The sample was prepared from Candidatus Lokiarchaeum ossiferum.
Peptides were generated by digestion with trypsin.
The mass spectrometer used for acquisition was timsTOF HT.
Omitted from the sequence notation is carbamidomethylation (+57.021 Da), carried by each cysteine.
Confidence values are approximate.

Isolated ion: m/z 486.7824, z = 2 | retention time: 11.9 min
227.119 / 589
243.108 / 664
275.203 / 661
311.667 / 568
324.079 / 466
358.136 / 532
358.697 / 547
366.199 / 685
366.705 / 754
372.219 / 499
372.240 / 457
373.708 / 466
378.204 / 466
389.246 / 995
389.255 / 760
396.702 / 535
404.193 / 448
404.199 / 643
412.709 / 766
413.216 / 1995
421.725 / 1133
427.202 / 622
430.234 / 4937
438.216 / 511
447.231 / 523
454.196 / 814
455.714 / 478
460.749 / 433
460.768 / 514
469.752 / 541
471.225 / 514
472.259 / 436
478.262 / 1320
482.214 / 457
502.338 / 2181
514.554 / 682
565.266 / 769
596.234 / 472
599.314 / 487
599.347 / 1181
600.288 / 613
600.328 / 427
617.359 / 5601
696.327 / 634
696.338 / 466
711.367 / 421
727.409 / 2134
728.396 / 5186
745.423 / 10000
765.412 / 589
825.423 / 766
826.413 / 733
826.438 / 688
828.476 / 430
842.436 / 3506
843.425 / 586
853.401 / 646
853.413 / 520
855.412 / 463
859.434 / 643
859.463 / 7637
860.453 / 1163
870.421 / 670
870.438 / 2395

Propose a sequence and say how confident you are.
LNQDINKK
Confidence: very strong, 99%

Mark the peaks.
internal-NQ 243.108, y(2) 275.203, internal-NQD 358.136, y(3)-NH3 372.219, y(3) 389.255, y(7)-NH3 2+ 421.725, y(7) 2+ 430.234, b(4)-NH3 454.196, b(4) 471.225, precursor-NH3 2+ 478.262, y(4) 502.338, y(5)-H2O 599.347, y(5)-NH3 600.328, y(5) 617.359, y(6)-H2O 727.409, y(6)-NH3 728.396, y(6) 745.423, b(7) 826.438, y(7)-NH3 842.436, y(7) 859.463

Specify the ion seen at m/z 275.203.
That peak, m/z 275.203, is y(2): the last 2 residues (KK), charge 1+.

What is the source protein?
VWFA domain-containing protein (NEF87_002797, A0ABY6HUH9), residues 342 to 349.

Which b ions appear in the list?
b4 and b7.

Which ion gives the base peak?
The peak at m/z 745.423 is assigned to y(6), which represents the last 6 residues (QDINKK), charge 1+.